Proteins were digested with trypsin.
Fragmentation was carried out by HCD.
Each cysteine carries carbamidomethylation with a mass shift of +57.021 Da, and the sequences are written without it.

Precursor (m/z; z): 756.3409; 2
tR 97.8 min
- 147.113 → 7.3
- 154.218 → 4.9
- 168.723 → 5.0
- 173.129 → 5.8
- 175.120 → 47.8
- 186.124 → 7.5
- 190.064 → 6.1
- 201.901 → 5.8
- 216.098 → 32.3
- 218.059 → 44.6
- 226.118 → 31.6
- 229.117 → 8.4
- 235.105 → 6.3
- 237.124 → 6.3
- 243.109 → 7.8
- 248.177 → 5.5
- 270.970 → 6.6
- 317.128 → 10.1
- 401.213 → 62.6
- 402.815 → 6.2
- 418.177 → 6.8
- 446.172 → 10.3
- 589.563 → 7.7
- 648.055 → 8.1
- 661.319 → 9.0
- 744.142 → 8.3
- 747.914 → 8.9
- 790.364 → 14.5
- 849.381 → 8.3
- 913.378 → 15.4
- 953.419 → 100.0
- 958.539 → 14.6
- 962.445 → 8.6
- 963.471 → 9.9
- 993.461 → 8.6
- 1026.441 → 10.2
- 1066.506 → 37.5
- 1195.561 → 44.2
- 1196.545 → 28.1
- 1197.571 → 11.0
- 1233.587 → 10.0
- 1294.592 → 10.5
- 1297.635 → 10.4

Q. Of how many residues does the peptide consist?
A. Length: 12 residues.

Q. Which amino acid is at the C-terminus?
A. R, arginine.

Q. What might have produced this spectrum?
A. GCVEIYEEELDR, confident, 99%

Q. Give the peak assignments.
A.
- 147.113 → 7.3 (unknown)
- 154.218 → 4.9 (unknown)
- 168.723 → 5.0 (unknown)
- 173.129 → 5.8 (unknown)
- 175.120 → 47.8 (y1)
- 186.124 → 7.5 (unknown)
- 190.064 → 6.1 (a2)
- 201.901 → 5.8 (unknown)
- 216.098 → 32.3 (unknown)
- 218.059 → 44.6 (b2)
- 226.118 → 31.6 (unknown)
- 229.117 → 8.4 (int(VE))
- 235.105 → 6.3 (unknown)
- 237.124 → 6.3 (unknown)
- 243.109 → 7.8 (unknown)
- 248.177 → 5.5 (unknown)
- 270.970 → 6.6 (unknown)
- 317.128 → 10.1 (b3)
- 401.213 → 62.6 (unknown)
- 402.815 → 6.2 (unknown)
- 418.177 → 6.8 (a4)
- 446.172 → 10.3 (b4)
- 589.563 → 7.7 (unknown)
- 648.055 → 8.1 (unknown)
- 661.319 → 9.0 (y5)
- 744.142 → 8.3 (unknown)
- 747.914 → 8.9 (unknown)
- 790.364 → 14.5 (y6)
- 849.381 → 8.3 (unknown)
- 913.378 → 15.4 (unknown)
- 953.419 → 100.0 (y7)
- 958.539 → 14.6 (unknown)
- 962.445 → 8.6 (unknown)
- 963.471 → 9.9 (unknown)
- 993.461 → 8.6 (unknown)
- 1026.441 → 10.2 (unknown)
- 1066.506 → 37.5 (y8)
- 1195.561 → 44.2 (y9)
- 1196.545 → 28.1 (unknown)
- 1197.571 → 11.0 (unknown)
- 1233.587 → 10.0 (unknown)
- 1294.592 → 10.5 (y10)
- 1297.635 → 10.4 (unknown)

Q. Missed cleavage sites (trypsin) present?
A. The peptide contains none.